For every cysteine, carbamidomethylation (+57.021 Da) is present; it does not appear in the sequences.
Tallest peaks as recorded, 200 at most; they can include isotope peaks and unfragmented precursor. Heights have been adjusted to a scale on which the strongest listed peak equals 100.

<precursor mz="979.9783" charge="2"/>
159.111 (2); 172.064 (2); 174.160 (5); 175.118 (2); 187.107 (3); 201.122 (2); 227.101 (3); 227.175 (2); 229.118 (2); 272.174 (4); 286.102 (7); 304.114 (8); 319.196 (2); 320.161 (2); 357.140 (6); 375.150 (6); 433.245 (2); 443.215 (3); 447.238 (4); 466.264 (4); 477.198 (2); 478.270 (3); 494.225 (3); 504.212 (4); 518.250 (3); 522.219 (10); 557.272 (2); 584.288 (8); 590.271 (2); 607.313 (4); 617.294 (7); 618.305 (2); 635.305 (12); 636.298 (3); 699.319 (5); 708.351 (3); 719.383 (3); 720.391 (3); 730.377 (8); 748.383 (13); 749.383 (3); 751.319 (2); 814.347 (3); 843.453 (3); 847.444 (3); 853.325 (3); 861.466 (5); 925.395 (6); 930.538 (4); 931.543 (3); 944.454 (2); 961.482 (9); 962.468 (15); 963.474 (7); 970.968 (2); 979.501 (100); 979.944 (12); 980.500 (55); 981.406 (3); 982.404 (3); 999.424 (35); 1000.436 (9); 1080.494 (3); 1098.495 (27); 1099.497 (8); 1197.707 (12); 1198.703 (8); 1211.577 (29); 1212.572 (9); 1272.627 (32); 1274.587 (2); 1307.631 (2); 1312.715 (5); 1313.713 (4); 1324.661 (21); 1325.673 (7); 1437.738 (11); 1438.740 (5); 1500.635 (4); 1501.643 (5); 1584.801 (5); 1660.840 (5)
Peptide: SDTAFLLLVGQDDHNWK (0.99)
Mods: none; Elemental formula: C88H131N23O28; Error: -5.8 ppm; Cleavages seen: 11 of 16; Measured neutral mass: 1957.942 Da; Residues the ladder does not order: S1-T3, G10-Q11, N15-K17
Fragment annotation: 227.175 internal LL | 286.102 b3-H2O | 304.114 b3 | 320.161 internal TAF | 357.140 b4-H2O | 375.150 b4 | 433.245 internal TAFL | 447.238 y3 | 494.225 a5 | 504.212 b5-H2O | 522.219 b5 | 584.288 y4 | 617.294 b6-H2O | 635.305 b6 | 699.319 y5 | 719.383 y12++ | 720.391 a7 | 730.377 b7-H2O | 748.383 b7 | 749.383 b7 M+1 | 814.347 y6 | 843.453 b8-H2O | 861.466 b8 | 925.395 y7-NH3 | 970.968 precursor-H2O++ | 982.404 y8-NH3 | 999.424 y8 | 1000.436 y8 M+1 | 1080.494 y9-H2O | 1098.495 y9 | 1099.497 y9 M+1 | 1211.577 y10 | 1212.572 y10 M+1 | 1307.631 y11-NH3 | 1324.661 y11 | 1325.673 y11 M+1 | 1437.738 y12 | 1438.740 y12 M+1 | 1584.801 y13

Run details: Source species: Cricetulus griseus. Recorded for this sample: strain: CHO-K1 (monoclonal antibody producing); material: cells; medium: SFM-II; treatment: temperature shift to 31 °C. Protein digestion was performed with trypsin. Recorded with HCD fragmentation (instrument: Orbitrap Eclipse).